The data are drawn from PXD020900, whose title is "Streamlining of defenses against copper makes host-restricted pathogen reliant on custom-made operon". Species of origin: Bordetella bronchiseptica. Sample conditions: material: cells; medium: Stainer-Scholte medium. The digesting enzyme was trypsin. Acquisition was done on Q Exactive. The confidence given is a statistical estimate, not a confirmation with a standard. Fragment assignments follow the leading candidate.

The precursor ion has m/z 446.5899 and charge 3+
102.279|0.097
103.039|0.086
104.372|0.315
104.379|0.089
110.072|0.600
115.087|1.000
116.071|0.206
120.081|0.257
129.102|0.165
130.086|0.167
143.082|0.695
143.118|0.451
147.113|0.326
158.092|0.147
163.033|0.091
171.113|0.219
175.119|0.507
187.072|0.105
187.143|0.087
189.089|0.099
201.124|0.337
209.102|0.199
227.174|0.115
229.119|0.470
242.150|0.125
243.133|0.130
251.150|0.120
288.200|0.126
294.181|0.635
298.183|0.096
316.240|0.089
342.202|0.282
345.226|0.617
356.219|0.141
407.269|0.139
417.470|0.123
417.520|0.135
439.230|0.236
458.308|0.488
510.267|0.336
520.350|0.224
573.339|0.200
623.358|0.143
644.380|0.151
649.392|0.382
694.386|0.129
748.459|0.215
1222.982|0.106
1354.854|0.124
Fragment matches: 345.226 y3 | 110.072 immonium H | 175.119 y1 | 458.308 y4 | 510.267 b5 | 439.230 b4 | 573.339 y5 | 644.380 y6 | 158.092 y1-NH3 | 623.358 b6 | 694.386 b7 | 288.200 y2 | 189.089 b2
Candidate: STIHALAADLGLR (confidence 0.99)
Mods: none; Share of listed intensity explained: 31%; Cleavages seen: 10 of 12; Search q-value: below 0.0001; From protein: Branched-chain-amino-acid aminotransferase (ilvE, A0ABR4RBG7); Precursor neutral mass: 1336.748 Da
Looks chimeric with: AAVELLFK/2 at m/z 445.77, with 143.082 b2 | 147.113 y1 | 242.150 b3 | 294.181 y2 | 520.350 y4 | 649.392 y5 | 748.459 y6